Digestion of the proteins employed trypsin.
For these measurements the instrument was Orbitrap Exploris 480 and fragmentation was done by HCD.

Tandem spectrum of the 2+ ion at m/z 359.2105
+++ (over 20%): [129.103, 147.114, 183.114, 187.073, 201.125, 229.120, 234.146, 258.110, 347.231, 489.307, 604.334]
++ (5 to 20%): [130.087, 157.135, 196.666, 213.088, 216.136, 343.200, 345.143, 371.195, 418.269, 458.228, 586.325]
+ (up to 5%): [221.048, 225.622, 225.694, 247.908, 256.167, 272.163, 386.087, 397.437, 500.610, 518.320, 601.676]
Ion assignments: y1 (147.114), y2 (234.146), y3 (347.231), y4 (418.269), y5 (489.307), y6 (604.334), b2 (229.120), b4 (371.195), y1-H2O (129.103), y1-NH3 (130.087), y2-H2O (216.136), y6-H2O (586.325), a2 (201.125), a3 (272.163), a4 (343.200), DA internal (187.073), AAI internal (256.167), DAA internal (258.110)
Proposed sequence: LDAAISK - very strong
PTMs: none; Elemental formula: C31H56N8O11; Intensity explained: 84%; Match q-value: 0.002; Measured neutral mass: 716.406 Da; Order taken from the database: none